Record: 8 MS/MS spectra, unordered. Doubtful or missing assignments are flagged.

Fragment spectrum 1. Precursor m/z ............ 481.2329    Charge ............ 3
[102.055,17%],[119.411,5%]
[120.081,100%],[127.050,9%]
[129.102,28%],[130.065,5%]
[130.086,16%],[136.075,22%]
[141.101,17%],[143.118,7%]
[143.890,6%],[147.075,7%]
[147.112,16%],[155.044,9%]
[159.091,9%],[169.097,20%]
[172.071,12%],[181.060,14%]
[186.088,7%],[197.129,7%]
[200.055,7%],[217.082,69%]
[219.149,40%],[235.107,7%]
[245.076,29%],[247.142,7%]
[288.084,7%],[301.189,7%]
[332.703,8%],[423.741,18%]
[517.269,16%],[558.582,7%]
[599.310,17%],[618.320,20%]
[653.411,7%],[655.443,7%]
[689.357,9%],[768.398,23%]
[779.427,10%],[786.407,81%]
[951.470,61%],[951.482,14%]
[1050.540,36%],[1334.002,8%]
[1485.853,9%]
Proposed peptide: DEFVD(cam)DLKFEK
Certainty: 0.70
Close rivals: none of these (0.30)
Identified fragments:
[102.055,17%] [imm(E)],[119.411,5%] [?]
[120.081,100%] [imm(F)],[127.050,9%] [?]
[129.102,28%] [y1-H2O+],[130.065,5%] [?]
[130.086,16%] [y1-NH3+],[136.075,22%] [?]
[141.101,17%] [?],[143.118,7%] [?]
[143.890,6%] [?],[147.075,7%] [?]
[147.112,16%] [y1+],[155.044,9%] [?]
[159.091,9%] [?],[169.097,20%] [?]
[172.071,12%] [?],[181.060,14%] [?]
[186.088,7%] [?],[197.129,7%] [?]
[200.055,7%] [?],[217.082,69%] [a2+]
[219.149,40%] [?],[235.107,7%] [?]
[245.076,29%] [b2+],[247.142,7%] [?]
[288.084,7%] [?],[301.189,7%] [?]
[332.703,8%] [y5++],[423.741,18%] [?]
[517.269,16%] [?],[558.582,7%] [?]
[599.310,17%] [y9++],[618.320,20%] [?]
[653.411,7%] [?],[655.443,7%] [?]
[689.357,9%] [?],[768.398,23%] [?]
[779.427,10%] [y6+],[786.407,81%] [?]
[951.470,61%] [?],[951.482,14%] [y7+]
[1050.540,36%] [y8+],[1334.002,8%] [?]
[1485.853,9%] [?]

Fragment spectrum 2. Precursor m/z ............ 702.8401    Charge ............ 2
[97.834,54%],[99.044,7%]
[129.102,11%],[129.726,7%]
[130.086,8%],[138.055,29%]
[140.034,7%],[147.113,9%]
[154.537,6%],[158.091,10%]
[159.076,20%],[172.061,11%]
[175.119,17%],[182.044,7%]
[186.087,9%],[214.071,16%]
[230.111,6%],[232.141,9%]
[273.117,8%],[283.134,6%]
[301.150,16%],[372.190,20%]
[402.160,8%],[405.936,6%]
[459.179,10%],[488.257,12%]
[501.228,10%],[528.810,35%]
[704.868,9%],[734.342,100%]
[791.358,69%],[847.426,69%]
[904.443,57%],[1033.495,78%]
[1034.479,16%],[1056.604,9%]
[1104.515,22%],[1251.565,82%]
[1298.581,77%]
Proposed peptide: VSNAEISSE(cam)QQR
Certainty: 0.25
Close rivals: none of these (0.75)
Identified fragments:
[97.834,54%] [?],[99.044,7%] [?]
[129.102,11%] [?],[129.726,7%] [?]
[130.086,8%] [?],[138.055,29%] [?]
[140.034,7%] [?],[147.113,9%] [?]
[154.537,6%] [?],[158.091,10%] [y1-NH3+]
[159.076,20%] [?],[172.061,11%] [?]
[175.119,17%] [y1+],[182.044,7%] [?]
[186.087,9%] [?],[214.071,16%] [?]
[230.111,6%] [?],[232.141,9%] [?]
[273.117,8%] [internal SNA],[283.134,6%] [?]
[301.150,16%] [b3+],[372.190,20%] [b4+]
[402.160,8%] [internal SE(cam)Q],[405.936,6%] [?]
[459.179,10%] [?],[488.257,12%] [?]
[501.228,10%] [b5+],[528.810,35%] [?]
[704.868,9%] [?],[734.342,100%] [?]
[791.358,69%] [y6+],[847.426,69%] [?]
[904.443,57%] [y7+],[1033.495,78%] [y8+]
[1034.479,16%] [?],[1056.604,9%] [?]
[1104.515,22%] [y9+],[1251.565,82%] [?]
[1298.581,77%] [?]

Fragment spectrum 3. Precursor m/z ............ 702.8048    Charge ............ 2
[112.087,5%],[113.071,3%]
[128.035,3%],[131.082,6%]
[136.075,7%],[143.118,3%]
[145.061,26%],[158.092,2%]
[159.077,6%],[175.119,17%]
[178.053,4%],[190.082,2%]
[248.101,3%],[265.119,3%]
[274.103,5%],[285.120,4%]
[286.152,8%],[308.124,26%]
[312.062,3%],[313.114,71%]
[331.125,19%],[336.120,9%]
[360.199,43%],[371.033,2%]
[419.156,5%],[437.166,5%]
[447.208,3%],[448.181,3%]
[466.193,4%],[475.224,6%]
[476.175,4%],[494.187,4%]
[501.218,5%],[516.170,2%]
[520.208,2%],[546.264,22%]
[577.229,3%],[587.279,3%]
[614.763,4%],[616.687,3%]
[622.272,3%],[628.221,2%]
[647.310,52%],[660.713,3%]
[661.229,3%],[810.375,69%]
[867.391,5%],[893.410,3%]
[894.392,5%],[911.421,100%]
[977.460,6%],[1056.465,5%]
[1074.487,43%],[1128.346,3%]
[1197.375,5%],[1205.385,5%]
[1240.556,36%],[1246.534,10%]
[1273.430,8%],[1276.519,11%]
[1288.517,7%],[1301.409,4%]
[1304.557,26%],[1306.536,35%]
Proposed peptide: GTD(cam)YTYTADGQR
Certainty: 0.90
Theoretical neutral mass: 1403.5953 Da
Mass error: -0.2 ppm
Cleavages seen: 9 of 11
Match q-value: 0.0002
Residues the ladder does not order: G1-T2, G10-Q11
Identified fragments:
[112.087,5%] [imm(R-NH3)],[113.071,3%] [?]
[128.035,3%] [?],[131.082,6%] [a2+]
[136.075,7%] [imm(Y)],[143.118,3%] [?]
[145.061,26%] [?],[158.092,2%] [y1-NH3+]
[159.077,6%] [b2+],[175.119,17%] [y1+]
[178.053,4%] [?],[190.082,2%] [?]
[248.101,3%] [?],[265.119,3%] [internal YT]
[274.103,5%] [internal TD(cam)],[285.120,4%] [?]
[286.152,8%] [y2-NH3+],[308.124,26%] [internal D(cam)Y-CO]
[312.062,3%] [?],[313.114,71%] [b3-H2O+]
[331.125,19%] [b3+],[336.120,9%] [internal D(cam)Y]
[360.199,43%] [y3+],[371.033,2%] [?]
[419.156,5%] [internal TD(cam)Y-H2O],[437.166,5%] [internal TD(cam)Y]
[447.208,3%] [y8-H2O++],[448.181,3%] [?]
[466.193,4%] [a4+],[475.224,6%] [y4+]
[476.175,4%] [b4-H2O+],[494.187,4%] [b4+]
[501.218,5%] [?],[516.170,2%] [?]
[520.208,2%] [?],[546.264,22%] [y5+]
[577.229,3%] [b5-H2O+],[587.279,3%] [?]
[614.763,4%] [y10-H2O++],[616.687,3%] [?]
[622.272,3%] [?],[628.221,2%] [?]
[647.310,52%] [y6+],[660.713,3%] [?]
[661.229,3%] [?],[810.375,69%] [y7+]
[867.391,5%] [?],[893.410,3%] [y8-H2O+]
[894.392,5%] [y8-NH3+],[911.421,100%] [y8+]
[977.460,6%] [?],[1056.465,5%] [y9-H2O+]
[1074.487,43%] [y9+],[1128.346,3%] [?]
[1197.375,5%] [?],[1205.385,5%] [?]
[1240.556,36%] [?],[1246.534,10%] [y10+]
[1273.430,8%] [?],[1276.519,11%] [?]
[1288.517,7%] [?],[1301.409,4%] [?]
[1304.557,26%] [?],[1306.536,35%] [?]

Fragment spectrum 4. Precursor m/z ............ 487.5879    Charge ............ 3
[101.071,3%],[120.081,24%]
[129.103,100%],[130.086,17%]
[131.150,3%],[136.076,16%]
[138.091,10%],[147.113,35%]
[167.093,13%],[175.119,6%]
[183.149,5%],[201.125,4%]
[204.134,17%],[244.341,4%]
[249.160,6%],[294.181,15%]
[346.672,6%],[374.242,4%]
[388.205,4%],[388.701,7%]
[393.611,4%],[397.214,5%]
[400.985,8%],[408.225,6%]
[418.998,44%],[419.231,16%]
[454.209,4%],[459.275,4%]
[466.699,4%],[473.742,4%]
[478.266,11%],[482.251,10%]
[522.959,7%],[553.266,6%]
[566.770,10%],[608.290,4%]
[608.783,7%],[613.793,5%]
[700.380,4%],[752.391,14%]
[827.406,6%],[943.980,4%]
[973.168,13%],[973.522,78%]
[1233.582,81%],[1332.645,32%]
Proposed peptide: KVTGEH(cam)SGTVNFK
Certainty: 0.65
Close rivals: KVTGE(cam)HSGTVNFK (0.05); none of these (0.30)
Identified fragments for the first candidate:
[101.071,3%] [?],[120.081,24%] [imm(F)]
[129.103,100%] [y1-H2O+],[130.086,17%] [y1-NH3+]
[131.150,3%] [?],[136.076,16%] [?]
[138.091,10%] [?],[147.113,35%] [y1+]
[167.093,13%] [?],[175.119,6%] [?]
[183.149,5%] [?],[201.125,4%] [?]
[204.134,17%] [?],[244.341,4%] [?]
[249.160,6%] [?],[294.181,15%] [y2+]
[346.672,6%] [b6-NH3++],[374.242,4%] [?]
[388.205,4%] [?],[388.701,7%] [?]
[393.611,4%] [?],[397.214,5%] [?]
[400.985,8%] [?],[408.225,6%] [y3+]
[418.998,44%] [?],[419.231,16%] [?]
[454.209,4%] [?],[459.275,4%] [?]
[466.699,4%] [?],[473.742,4%] [y8++]
[478.266,11%] [?],[482.251,10%] [?]
[522.959,7%] [?],[553.266,6%] [?]
[566.770,10%] [y10++],[608.290,4%] [y11-H2O++]
[608.783,7%] [y11-NH3++],[613.793,5%] [?]
[700.380,4%] [?],[752.391,14%] [y7+]
[827.406,6%] [?],[943.980,4%] [?]
[973.168,13%] [?],[973.522,78%] [?]
[1233.582,81%] [y11+],[1332.645,32%] [y12+]

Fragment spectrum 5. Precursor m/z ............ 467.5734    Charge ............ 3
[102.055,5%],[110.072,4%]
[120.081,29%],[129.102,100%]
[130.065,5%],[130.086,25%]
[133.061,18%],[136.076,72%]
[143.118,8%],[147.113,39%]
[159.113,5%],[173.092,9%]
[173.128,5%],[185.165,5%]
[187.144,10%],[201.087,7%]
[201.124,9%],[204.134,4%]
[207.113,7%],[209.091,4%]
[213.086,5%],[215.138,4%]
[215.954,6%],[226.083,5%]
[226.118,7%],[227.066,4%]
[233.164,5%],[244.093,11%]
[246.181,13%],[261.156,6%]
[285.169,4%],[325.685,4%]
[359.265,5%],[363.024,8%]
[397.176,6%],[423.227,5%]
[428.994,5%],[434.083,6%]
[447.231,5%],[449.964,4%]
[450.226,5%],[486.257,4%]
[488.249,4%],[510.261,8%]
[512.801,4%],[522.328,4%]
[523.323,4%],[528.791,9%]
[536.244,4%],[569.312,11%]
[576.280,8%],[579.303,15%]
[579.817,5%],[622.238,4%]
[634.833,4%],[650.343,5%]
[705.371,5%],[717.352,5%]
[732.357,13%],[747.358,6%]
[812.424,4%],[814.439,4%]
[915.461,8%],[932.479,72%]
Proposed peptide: DQTGK(cam)EYYIVK
Certainty: 0.50
Close rivals: DQTGKE(cam)YYIVK (0.20); none of these (0.30)
Identified fragments for the first candidate:
[102.055,5%] [imm(E)],[110.072,4%] [?]
[120.081,29%] [?],[129.102,100%] [y1-H2O+]
[130.065,5%] [?],[130.086,25%] [y1-NH3+]
[133.061,18%] [?],[136.076,72%] [imm(Y)]
[143.118,8%] [?],[147.113,39%] [y1+]
[159.113,5%] [?],[173.092,9%] [?]
[173.128,5%] [?],[185.165,5%] [?]
[187.144,10%] [?],[201.087,7%] [?]
[201.124,9%] [?],[204.134,4%] [?]
[207.113,7%] [?],[209.091,4%] [?]
[213.086,5%] [?],[215.138,4%] [?]
[215.954,6%] [?],[226.083,5%] [b2-H2O+]
[226.118,7%] [?],[227.066,4%] [b2-NH3+]
[233.164,5%] [?],[244.093,11%] [b2+]
[246.181,13%] [y2+],[261.156,6%] [?]
[285.169,4%] [?],[325.685,4%] [?]
[359.265,5%] [y3+],[363.024,8%] [?]
[397.176,6%] [?],[423.227,5%] [?]
[428.994,5%] [?],[434.083,6%] [?]
[447.231,5%] [?],[449.964,4%] [?]
[450.226,5%] [?],[486.257,4%] [?]
[488.249,4%] [?],[510.261,8%] [?]
[512.801,4%] [?],[522.328,4%] [y4+]
[523.323,4%] [?],[528.791,9%] [y8++]
[536.244,4%] [?],[569.312,11%] [?]
[576.280,8%] [?],[579.303,15%] [?]
[579.817,5%] [?],[622.238,4%] [?]
[634.833,4%] [y10-NH3++],[650.343,5%] [?]
[705.371,5%] [?],[717.352,5%] [?]
[732.357,13%] [?],[747.358,6%] [?]
[812.424,4%] [?],[814.439,4%] [y6+]
[915.461,8%] [?],[932.479,72%] [?]

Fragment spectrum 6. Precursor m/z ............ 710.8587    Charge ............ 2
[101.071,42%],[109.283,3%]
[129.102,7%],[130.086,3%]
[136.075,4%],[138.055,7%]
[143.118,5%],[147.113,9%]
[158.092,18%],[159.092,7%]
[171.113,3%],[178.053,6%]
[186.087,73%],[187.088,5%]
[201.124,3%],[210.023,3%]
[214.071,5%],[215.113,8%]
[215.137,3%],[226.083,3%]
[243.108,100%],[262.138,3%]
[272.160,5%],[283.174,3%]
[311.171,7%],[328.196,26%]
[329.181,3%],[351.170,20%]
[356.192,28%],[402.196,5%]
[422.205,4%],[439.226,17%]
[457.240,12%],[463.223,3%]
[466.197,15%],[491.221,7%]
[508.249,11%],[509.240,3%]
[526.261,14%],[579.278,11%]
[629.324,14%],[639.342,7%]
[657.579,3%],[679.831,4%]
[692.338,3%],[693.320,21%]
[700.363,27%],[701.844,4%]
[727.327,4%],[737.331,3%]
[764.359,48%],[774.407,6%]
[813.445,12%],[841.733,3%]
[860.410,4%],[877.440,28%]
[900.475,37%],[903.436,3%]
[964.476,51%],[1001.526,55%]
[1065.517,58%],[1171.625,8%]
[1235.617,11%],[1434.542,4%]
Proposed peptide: (cam)-AGGLTSIANLDGM(ox)K
Certainty: 0.75
Close rivals: none of these (0.25)
Identified fragments:
[101.071,42%] [a1+],[109.283,3%] [?]
[129.102,7%] [y1-H2O+],[130.086,3%] [y1-NH3+]
[136.075,4%] [?],[138.055,7%] [?]
[143.118,5%] [internal GL-CO],[147.113,9%] [y1+]
[158.092,18%] [a2+],[159.092,7%] [?]
[171.113,3%] [internal GL],[178.053,6%] [?]
[186.087,73%] [b2+],[187.088,5%] [b2+ iso1]
[201.124,3%] [internal SI],[210.023,3%] [?]
[214.071,5%] [?],[215.113,8%] [a3+]
[215.137,3%] [internal LT],[226.083,3%] [?]
[243.108,100%] [b3+],[262.138,3%] [?]
[272.160,5%] [internal GLT],[283.174,3%] [?]
[311.171,7%] [?],[328.196,26%] [a4+]
[329.181,3%] [internal GGLT],[351.170,20%] [y3+]
[356.192,28%] [b4+],[402.196,5%] [y4-CH4SO+]
[422.205,4%] [?],[439.226,17%] [y8++]
[457.240,12%] [b5+],[463.223,3%] [?]
[466.197,15%] [y4+],[491.221,7%] [?]
[508.249,11%] [?],[509.240,3%] [?]
[526.261,14%] [b6-H2O+],[579.278,11%] [y5+]
[629.324,14%] [y6-CH4SO+],[639.342,7%] [b7-H2O+]
[657.579,3%] [?],[679.831,4%] [?]
[692.338,3%] [?],[693.320,21%] [y6+]
[700.363,27%] [y7-CH4SO+],[701.844,4%] [precursor-H2O++]
[727.327,4%] [?],[737.331,3%] [?]
[764.359,48%] [y7+],[774.407,6%] [?]
[813.445,12%] [y8-CH4SO+],[841.733,3%] [?]
[860.410,4%] [y8-NH3+],[877.440,28%] [y8+]
[900.475,37%] [y9-CH4SO+],[903.436,3%] [?]
[964.476,51%] [y9+],[1001.526,55%] [y10-CH4SO+]
[1065.517,58%] [y10+],[1171.625,8%] [y12-CH4SO+]
[1235.617,11%] [y12+],[1434.542,4%] [?]

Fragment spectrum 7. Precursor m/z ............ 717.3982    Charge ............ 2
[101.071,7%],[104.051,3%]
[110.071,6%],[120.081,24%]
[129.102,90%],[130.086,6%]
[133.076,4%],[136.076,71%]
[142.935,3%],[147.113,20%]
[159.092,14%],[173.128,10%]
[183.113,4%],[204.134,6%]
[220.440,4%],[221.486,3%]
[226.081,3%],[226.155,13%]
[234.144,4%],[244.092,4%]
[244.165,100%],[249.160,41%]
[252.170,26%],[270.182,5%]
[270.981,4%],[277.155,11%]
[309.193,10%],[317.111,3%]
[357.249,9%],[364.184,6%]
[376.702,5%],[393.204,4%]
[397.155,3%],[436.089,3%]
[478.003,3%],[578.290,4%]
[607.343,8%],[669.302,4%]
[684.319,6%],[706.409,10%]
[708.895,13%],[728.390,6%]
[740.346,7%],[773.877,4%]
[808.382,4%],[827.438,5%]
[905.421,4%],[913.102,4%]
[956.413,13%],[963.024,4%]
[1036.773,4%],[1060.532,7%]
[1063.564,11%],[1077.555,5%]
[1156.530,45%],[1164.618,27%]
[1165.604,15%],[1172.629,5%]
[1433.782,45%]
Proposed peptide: (fo)-IKTDEIVYSIPK
Certainty: 0.85
Close rivals: none of these (0.15)
Theoretical neutral mass: 1432.7813 Da
Mass error: +0.3 ppm
Cleavages seen: 7 of 11
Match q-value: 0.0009
Residues the ladder does not order: I1-K2, D4-I6, Y8-S9
Identified fragments:
[101.071,7%] [?],[104.051,3%] [?]
[110.071,6%] [?],[120.081,24%] [?]
[129.102,90%] [y1-H2O+],[130.086,6%] [y1-NH3+]
[133.076,4%] [?],[136.076,71%] [imm(Y)]
[142.935,3%] [?],[147.113,20%] [y1+]
[159.092,14%] [?],[173.128,10%] [?]
[183.113,4%] [?],[204.134,6%] [?]
[220.440,4%] [?],[221.486,3%] [?]
[226.081,3%] [?],[226.155,13%] [y2-H2O+]
[234.144,4%] [?],[244.092,4%] [?]
[244.165,100%] [y2+],[249.160,41%] [?]
[252.170,26%] [b2-H2O+],[270.182,5%] [b2+]
[270.981,4%] [?],[277.155,11%] [?]
[309.193,10%] [?],[317.111,3%] [?]
[357.249,9%] [y3+],[364.184,6%] [internal YSI]
[376.702,5%] [?],[393.204,4%] [?]
[397.155,3%] [?],[436.089,3%] [?]
[478.003,3%] [?],[578.290,4%] [?]
[607.343,8%] [y5+],[669.302,4%] [?]
[684.319,6%] [?],[706.409,10%] [y6+]
[708.895,13%] [precursor-NH3++],[728.390,6%] [b6+]
[740.346,7%] [?],[773.877,4%] [?]
[808.382,4%] [?],[827.438,5%] [b7+]
[905.421,4%] [?],[913.102,4%] [?]
[956.413,13%] [?],[963.024,4%] [?]
[1036.773,4%] [?],[1060.532,7%] [b9-NH3+]
[1063.564,11%] [y9+],[1077.555,5%] [b9+]
[1156.530,45%] [?],[1164.618,27%] [y10+]
[1165.604,15%] [?],[1172.629,5%] [b10-H2O+]
[1433.782,45%] [precursor+]

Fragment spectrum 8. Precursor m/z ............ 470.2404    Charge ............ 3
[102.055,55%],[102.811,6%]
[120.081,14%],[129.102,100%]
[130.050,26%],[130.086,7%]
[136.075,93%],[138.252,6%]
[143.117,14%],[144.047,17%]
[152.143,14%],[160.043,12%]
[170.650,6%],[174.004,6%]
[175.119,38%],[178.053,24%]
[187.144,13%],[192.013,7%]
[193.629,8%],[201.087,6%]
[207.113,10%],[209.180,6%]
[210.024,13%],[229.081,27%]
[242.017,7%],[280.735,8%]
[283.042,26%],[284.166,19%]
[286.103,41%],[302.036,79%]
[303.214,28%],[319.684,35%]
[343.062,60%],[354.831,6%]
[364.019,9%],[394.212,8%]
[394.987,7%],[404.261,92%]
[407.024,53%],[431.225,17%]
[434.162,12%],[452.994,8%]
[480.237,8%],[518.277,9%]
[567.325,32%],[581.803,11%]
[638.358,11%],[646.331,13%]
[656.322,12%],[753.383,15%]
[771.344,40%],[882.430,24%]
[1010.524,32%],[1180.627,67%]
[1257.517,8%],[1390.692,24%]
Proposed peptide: (fo)-AEGLKEDAYTKR
Certainty: 0.85
Close rivals: none of these (0.15)
Theoretical neutral mass: 1407.6994 Da
Mass error: -0.0 ppm
Cleavages seen: 10 of 11
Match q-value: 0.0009
Residues the ladder does not order: A1-E2
Identified fragments:
[102.055,55%] [imm(E)],[102.811,6%] [?]
[120.081,14%] [?],[129.102,100%] [?]
[130.050,26%] [?],[130.086,7%] [?]
[136.075,93%] [imm(Y)],[138.252,6%] [?]
[143.117,14%] [?],[144.047,17%] [?]
[152.143,14%] [?],[160.043,12%] [?]
[170.650,6%] [?],[174.004,6%] [?]
[175.119,38%] [y1+],[178.053,24%] [?]
[187.144,13%] [?],[192.013,7%] [?]
[193.629,8%] [y3-H2O++],[201.087,6%] [a2+]
[207.113,10%] [?],[209.180,6%] [?]
[210.024,13%] [?],[229.081,27%] [b2+]
[242.017,7%] [?],[280.735,8%] [?]
[283.042,26%] [?],[284.166,19%] [y4++]
[286.103,41%] [b3+],[302.036,79%] [?]
[303.214,28%] [y2+],[319.684,35%] [y5++]
[343.062,60%] [?],[354.831,6%] [?]
[364.019,9%] [?],[394.212,8%] [y10+++]
[394.987,7%] [?],[404.261,92%] [y3+]
[407.024,53%] [?],[431.225,17%] [?]
[434.162,12%] [?],[452.994,8%] [?]
[480.237,8%] [?],[518.277,9%] [?]
[567.325,32%] [y4+],[581.803,11%] [?]
[638.358,11%] [y5+],[646.331,13%] [y11-H2O++]
[656.322,12%] [b6+],[753.383,15%] [y6+]
[771.344,40%] [b7+],[882.430,24%] [y7+]
[1010.524,32%] [y8+],[1180.627,67%] [y10+]
[1257.517,8%] [?],[1390.692,24%] [?]

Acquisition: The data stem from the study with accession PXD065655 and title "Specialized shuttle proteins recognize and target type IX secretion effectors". Organism of origin: Flavobacterium johnsoniae. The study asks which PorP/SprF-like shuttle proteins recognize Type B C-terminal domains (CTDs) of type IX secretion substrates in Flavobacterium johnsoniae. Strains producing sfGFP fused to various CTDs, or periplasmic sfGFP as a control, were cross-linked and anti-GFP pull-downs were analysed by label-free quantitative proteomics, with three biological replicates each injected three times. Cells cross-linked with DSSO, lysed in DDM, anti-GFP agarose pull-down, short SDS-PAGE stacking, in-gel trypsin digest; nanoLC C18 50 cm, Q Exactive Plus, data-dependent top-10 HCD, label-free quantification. Proteins were proteolysed with trypsin. The instrument was Q Exactive Plus. Multiply charged fragments may be listed at their singly charged m/z, since the data were charge-deconvoluted.